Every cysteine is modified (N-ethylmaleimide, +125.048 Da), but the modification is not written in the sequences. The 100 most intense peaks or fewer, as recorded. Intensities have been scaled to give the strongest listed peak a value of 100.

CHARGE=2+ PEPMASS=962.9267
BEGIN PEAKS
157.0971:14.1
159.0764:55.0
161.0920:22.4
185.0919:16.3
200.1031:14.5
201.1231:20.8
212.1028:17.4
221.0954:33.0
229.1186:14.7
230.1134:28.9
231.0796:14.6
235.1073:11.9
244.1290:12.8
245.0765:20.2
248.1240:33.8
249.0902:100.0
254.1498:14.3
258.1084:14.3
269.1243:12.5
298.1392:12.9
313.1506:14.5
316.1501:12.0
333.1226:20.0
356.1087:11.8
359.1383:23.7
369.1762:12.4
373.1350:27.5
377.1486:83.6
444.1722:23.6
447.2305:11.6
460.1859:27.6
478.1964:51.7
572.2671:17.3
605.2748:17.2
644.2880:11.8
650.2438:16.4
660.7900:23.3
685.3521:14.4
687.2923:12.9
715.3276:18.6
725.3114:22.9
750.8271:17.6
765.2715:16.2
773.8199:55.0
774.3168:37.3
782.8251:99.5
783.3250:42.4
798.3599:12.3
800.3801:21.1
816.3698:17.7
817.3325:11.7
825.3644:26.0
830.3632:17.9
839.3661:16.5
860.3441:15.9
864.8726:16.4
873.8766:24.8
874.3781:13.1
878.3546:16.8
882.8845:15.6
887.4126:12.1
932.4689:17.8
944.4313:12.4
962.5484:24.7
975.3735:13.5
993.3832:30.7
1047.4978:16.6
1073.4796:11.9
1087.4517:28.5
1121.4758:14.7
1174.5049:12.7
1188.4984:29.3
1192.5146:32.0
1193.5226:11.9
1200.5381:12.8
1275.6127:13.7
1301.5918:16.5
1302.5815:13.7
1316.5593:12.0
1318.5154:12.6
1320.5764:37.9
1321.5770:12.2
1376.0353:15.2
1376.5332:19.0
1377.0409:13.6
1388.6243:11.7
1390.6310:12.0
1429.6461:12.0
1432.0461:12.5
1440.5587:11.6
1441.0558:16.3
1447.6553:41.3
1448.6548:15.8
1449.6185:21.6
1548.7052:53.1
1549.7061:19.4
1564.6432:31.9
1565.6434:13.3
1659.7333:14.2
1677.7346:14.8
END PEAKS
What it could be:
1. M[Oxidation]TQTGDDLDKAQEDLSAA	0.99
Modified residues: oxidation on M1
Calculated monoisotopic mass: 1923.8368 Da
Precursor error: +1.1 ppm
Explained intensity: 72%
Bond coverage: 15 of 17
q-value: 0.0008
Protein match: Tropomyosin isoforms a/b/d/f (lev-11, Q22866)
Species: Caenorhabditis elegans
Peaks accounted for: b2 249.0902 | b14 2+ 782.8251 | b3 377.1486 | internal TG 159.0764 | b14-H2O 2+ 773.8199 | y15 1548.7052 | b4 478.1964 | b14 2+ isotope 783.3250 | y14 1447.6553 | b12 1320.5764 | b14-H2O 2+ isotope 774.3168 | y3 248.1240 | a2 221.0954 | b11 1192.5146 | b14 1564.6432 | b9 993.3832 | y3-H2O 230.1134 | b4-H2O 460.1859 | internal QED 373.1350 | b16-H2O 2+ 873.8766 | b3-H2O 359.1383 | internal AQED 444.1722 | b12 2+ 660.7900 | b13 2+ 725.3114 | y2 161.0920 | b13 1449.6185 | internal LS 201.1231 | internal ED 245.0765 | y15 isotope 1549.7061 | y7-H2O 715.3276 | b15-H2O 2+ 830.3632 | y9 932.4689 | y6 605.2748 | b8 878.3546 | y10 1047.4978 | b15 2+ 839.3661 | b6 650.2438 | b2-CH4SO 185.0919 | b7 765.2715 | b8-H2O 860.3441 | y14 isotope 1448.6548 | b16 2+ 882.8845 | b15 1677.7346 | b10 1121.4758 | internal DL 229.1186 | b2-H2O 231.0796 | internal AQ 200.1031 | b3-CH4SO 313.1506 | internal QE 258.1084 | y12 1275.6127 | b9-H2O 975.3735 | b14 isotope 1565.6434 | b16-H2O 2+ isotope 874.3781 | internal DLS-H2O 298.1392 | internal DK 244.1290 | b11-H2O 1174.5049 | b12 isotope 1321.5770 | internal DLS 316.1501 | y13 1390.6310 | y14-H2O 1429.6461 | b11 isotope 1193.5226

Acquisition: Species: Caenorhabditis elegans. Experimental condition: material: whole worms; genotype: wild type; time: day 5 of adulthood; extract: diGly (K-ε-GG) peptide enrichment; treatment: vector RNAi (control). Digestion was done with trypsin. Fragmentation by HCD; spectra measured on Q Exactive HF.